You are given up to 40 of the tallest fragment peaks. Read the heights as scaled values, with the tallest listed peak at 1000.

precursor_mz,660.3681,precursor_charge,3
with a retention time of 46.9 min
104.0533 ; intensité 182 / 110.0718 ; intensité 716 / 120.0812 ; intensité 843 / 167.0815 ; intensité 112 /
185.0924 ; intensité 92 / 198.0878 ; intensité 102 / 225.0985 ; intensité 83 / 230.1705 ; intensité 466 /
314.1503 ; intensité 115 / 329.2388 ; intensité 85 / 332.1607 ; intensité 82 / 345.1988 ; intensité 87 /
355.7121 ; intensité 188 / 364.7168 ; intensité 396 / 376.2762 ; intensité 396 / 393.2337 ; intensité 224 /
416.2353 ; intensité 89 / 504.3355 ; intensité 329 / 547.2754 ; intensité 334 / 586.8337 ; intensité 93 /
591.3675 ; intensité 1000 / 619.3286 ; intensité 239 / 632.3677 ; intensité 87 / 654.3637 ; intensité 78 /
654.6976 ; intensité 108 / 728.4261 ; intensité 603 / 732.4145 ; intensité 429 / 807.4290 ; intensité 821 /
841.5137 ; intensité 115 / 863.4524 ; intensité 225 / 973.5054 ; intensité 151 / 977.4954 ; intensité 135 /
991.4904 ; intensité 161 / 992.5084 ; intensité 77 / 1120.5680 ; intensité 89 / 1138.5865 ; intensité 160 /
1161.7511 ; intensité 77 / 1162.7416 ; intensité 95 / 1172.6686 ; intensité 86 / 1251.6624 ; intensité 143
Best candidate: (+229.16)-DAMLFPSFIHSQK(+229.16)
Certainty: confident
Elemental formula: C86[13C]8H145N19[15N]2O23S | Error: +3.7 ppm | Backbone bonds with an ion: 9 of 12 | Observed mass: 1978.082 Da
Peaks accounted for:
y1	376.2762
y2	504.3355
y3	591.3675
y4	728.4261
y4^2	364.7168
y5	841.5137
y8	1172.6686
y8^2	586.8337
b1	345.1988
b2	416.2353
b3	547.2754
b5	807.4290
b8	1138.5865
b9	1251.6624
y4-18^2	355.7121
b7-18	973.5054
b8-18	1120.5680
parent-18^3	654.3637
parent-17^3	654.6976
int. PS-18	167.0815
int. PS	185.0924
int. HS	225.0985
int. FPS-18	314.1503
int. FPS	332.1607
M immonium	104.0533
H immonium	110.0718
F immonium	120.0812
intact tag	230.1705

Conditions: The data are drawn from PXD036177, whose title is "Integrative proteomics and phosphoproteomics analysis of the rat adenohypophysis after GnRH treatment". The sample under study is from Rattus norvegicus. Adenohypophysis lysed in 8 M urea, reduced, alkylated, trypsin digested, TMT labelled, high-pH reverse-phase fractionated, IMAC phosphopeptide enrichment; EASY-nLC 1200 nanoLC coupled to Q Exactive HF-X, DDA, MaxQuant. Experimental condition: material: adenohypophysis; multiplexed conditions: negative control and GnRH (gonadorelin) treated. The sample was digested using trypsin. Fragmented by HCD.